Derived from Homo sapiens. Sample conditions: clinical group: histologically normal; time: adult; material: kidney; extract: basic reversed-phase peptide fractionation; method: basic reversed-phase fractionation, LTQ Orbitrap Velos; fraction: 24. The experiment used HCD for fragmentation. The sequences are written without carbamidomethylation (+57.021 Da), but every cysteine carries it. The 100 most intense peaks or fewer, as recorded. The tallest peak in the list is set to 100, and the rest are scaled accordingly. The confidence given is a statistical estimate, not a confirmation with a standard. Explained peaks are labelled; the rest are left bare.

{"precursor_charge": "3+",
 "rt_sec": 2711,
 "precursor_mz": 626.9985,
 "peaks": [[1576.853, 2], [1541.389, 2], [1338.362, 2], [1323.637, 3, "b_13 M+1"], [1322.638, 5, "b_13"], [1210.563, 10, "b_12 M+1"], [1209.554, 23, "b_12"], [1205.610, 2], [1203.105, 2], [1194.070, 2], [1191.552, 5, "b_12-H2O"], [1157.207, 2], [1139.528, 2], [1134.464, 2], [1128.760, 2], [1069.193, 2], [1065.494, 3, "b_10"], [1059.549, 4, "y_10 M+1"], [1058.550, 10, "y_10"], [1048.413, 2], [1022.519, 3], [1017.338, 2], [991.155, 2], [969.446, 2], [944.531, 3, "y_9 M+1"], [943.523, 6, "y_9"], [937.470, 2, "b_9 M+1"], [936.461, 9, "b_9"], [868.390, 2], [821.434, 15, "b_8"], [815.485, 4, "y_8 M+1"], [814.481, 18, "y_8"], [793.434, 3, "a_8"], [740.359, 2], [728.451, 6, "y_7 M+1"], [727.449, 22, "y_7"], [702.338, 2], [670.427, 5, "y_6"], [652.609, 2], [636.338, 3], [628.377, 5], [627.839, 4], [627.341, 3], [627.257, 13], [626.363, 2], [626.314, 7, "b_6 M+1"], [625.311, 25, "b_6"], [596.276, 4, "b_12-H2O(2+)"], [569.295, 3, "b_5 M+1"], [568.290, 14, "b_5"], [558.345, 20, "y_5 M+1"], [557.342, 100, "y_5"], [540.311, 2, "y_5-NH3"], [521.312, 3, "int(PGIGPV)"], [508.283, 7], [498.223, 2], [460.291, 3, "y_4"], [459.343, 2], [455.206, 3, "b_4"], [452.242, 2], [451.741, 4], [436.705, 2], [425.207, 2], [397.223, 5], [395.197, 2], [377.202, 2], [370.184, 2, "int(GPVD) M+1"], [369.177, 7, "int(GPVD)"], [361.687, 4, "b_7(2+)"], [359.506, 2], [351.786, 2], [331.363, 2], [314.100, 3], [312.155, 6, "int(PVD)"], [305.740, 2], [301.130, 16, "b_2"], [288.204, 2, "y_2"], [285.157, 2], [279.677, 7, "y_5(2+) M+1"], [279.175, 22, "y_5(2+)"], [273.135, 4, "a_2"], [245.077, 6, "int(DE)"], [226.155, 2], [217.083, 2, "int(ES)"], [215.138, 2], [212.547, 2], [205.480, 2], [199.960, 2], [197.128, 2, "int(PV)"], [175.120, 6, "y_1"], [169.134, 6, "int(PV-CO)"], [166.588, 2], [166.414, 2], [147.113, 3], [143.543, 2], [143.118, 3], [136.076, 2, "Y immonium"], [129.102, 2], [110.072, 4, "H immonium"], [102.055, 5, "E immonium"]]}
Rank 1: HYPGIGPVDESGIPTAIR
ID confidence: 0.99
Mods: none | Theoretical neutral mass: 1877.9636 Da | Protein: Sorbin and SH3 domain-containing protein 2 (SORBS2, O94875) | Organism: Homo sapiens | Observed mass: 1877.974 Da | Order not fixed by the main ion series: H1-Y2, P3-G4, T15-A16